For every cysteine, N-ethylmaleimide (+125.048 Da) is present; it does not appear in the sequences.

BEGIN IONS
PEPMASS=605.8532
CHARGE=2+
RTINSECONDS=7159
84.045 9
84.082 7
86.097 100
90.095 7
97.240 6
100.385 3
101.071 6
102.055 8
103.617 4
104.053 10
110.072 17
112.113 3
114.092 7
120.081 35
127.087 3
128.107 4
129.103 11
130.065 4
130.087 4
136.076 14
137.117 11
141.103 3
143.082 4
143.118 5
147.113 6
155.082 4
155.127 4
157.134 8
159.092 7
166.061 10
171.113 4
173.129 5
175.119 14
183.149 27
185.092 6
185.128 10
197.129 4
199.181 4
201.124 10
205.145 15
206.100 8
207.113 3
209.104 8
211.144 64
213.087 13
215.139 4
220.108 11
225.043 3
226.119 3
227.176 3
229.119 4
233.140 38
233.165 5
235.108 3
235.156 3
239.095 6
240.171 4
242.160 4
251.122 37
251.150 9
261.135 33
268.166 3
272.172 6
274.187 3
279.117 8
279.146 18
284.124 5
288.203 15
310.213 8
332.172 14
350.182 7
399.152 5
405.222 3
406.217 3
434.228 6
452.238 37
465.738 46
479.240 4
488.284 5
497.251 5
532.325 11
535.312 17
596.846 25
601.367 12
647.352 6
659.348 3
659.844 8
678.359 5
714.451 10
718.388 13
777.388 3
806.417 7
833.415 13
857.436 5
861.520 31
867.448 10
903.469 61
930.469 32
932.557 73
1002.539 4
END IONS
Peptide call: [+42.0106]-VHAFIIAELR (70%)
Peak identities: 175.119 (y1); 288.203 (y2); 488.284 (y4); 601.367 (y5); 714.451 (y6); 861.520 (y7); 932.557 (y8); 535.312 (y9^2); 279.146 (b2); 350.182 (b3); 497.251 (b4); 261.135 (b2-18); 332.172 (b3-18); 479.240 (b4-18); 114.092 (a1); 251.150 (a2); 596.846 (p-18^2); 84.045 (immonium E-18); 86.097 (immonium L/I); 102.055 (immonium E); 110.072 (immonium H); 120.081 (immonium F)

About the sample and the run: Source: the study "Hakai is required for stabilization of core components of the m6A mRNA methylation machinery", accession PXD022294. Biological source: Drosophila melanogaster. The sample: strain: S2R+; material: cells; silac mix: Hakai knockdown (heavy) vs lacZ control knockdown (light), forward. Digest: trypsin. Fragmentation was carried out by HCD, with Q Exactive Plus as the instrument.